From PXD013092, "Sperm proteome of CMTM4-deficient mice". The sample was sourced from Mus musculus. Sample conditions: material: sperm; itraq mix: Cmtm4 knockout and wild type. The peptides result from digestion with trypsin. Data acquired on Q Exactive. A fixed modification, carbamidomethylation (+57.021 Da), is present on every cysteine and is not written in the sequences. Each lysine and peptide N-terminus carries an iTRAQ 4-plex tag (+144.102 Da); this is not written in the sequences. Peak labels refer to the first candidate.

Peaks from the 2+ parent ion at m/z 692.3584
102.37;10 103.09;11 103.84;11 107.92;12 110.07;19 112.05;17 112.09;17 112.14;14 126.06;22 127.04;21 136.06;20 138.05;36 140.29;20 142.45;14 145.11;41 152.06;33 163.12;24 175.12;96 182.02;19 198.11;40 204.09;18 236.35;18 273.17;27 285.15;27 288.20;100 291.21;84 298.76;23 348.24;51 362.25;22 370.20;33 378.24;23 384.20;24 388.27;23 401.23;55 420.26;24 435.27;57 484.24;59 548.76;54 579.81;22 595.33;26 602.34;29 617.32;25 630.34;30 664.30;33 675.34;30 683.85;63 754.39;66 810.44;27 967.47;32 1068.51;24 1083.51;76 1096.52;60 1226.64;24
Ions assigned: 110.07 [imm H] | 112.09 [imm R-NH3] | 145.11 [whole tag] | 175.12 [y1] | 288.20 [y2] | 384.20 [b5²⁺] | 484.24 [b7²⁺] | 548.76 [b8²⁺] | 602.34 [a4] | 617.32 [y5] | 630.34 [b4] | 683.85 [precursor-NH3²⁺] | 754.39 [y6] | 967.47 [b7] | 1083.51 [y9] | 1096.52 [b8]
Peptide: RAEEHAEELR - very high, 98%
Mods: only the fixed ones; Mass error: -0.1 ppm; Share of listed intensity explained: 44%; Bond coverage: 6 of 9; Protein: B box and SPRY domain-containing protein (Bspry, Q80YW5); Residues: 106-115; Neutral mass: 1382.702 Da